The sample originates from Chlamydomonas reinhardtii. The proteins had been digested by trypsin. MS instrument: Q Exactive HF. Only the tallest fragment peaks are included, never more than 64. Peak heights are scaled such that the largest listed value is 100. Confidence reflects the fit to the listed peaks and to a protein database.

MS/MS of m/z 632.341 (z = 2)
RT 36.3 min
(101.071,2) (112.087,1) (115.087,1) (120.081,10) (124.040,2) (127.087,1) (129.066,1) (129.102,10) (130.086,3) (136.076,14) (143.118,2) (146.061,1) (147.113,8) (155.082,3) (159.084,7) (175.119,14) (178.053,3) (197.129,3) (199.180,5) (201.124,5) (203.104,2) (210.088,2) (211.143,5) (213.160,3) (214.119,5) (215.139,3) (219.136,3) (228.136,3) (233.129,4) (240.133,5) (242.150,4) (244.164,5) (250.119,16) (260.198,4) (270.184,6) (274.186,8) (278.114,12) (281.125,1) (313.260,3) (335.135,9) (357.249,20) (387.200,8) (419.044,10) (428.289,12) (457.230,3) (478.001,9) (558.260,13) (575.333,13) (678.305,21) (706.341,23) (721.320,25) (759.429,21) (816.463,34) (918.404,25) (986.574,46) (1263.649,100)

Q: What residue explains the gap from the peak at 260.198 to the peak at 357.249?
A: Observed 97.051, residue mass 97.053, matched to proline (P).

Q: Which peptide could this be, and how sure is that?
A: NYGLGPYAAPIK
Confidence: confident, 99%
Alternative assignments: none in contention

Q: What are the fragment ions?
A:
147.11  y1+
260.20  y2+
357.25  y3+
428.29  y4+
759.43  y7+
816.46  y8+
986.57  y10+
278.11  b2+
335.14  b3+
129.10  y1-H2O+
130.09  y1-NH3+
250.12  a2+
228.14  GLG internal
240.13  AAP internal
136.08  imm. Y

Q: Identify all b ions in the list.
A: b2 and b3.

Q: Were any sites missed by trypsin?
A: Zero.

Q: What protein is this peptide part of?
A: AAA+ ATPase domain-containing protein (CHLRE_14g625400v5, A8IV67), residues 29 to 40.